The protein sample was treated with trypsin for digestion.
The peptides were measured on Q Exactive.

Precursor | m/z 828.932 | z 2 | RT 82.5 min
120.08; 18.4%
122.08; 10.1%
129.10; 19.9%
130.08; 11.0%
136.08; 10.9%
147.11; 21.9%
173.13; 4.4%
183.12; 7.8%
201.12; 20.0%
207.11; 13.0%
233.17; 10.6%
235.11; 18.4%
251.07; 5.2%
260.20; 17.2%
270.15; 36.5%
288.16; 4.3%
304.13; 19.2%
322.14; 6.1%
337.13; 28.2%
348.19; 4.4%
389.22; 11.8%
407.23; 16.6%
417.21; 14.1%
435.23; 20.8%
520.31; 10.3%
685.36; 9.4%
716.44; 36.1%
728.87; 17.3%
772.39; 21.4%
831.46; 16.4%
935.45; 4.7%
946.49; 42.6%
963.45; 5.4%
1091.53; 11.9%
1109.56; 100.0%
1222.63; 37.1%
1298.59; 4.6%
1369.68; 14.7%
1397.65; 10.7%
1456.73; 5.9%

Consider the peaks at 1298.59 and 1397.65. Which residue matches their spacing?
A residue mass of 99.07, that of valine (V), matches the observed gap of 99.06.

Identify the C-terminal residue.
Residue: lysine (K).

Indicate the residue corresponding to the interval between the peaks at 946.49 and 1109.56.
The difference is 163.07, which corresponds to tyrosine (Y), residue mass 163.06.

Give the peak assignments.
- y1, 147.11
- y2, 260.20
- y6, 716.44
- y7, 831.46
- y8, 946.49
- y9, 1109.56
- y10, 1222.63
- y11++, 685.36
- y12, 1456.73
- y12++, 728.87
- y13++, 772.39
- b3, 288.16
- b4, 435.23
- b11, 1298.59
- b12, 1397.65
- y1-H2O, 129.10
- y1-NH3, 130.08
- y7-H2O++, 407.23
- y9-H2O, 1091.53
- b3-H2O, 270.15
- b4-H2O, 417.21
- a2, 173.13
- SF-CO internal, 207.11
- SF internal, 235.11
- SSF internal, 322.14
- SFL internal, 348.19
- F immonium, 120.08
- Y immonium, 136.08

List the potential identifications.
{"ISSFLYDDSRNVLK": 0.99}

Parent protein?
Histone H4 (GSPATT00001397001, A0BIZ4), residues 46 to 59 (not unique: other genes encoding it, 2).

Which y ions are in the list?
y1, y2, y6, y7, y8, y9, y10, y11, y12 and y13.

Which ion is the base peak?
m/z 1109.56 corresponds to y9, i.e. the last 9 residues (YDDSRNVLK), charge 1+.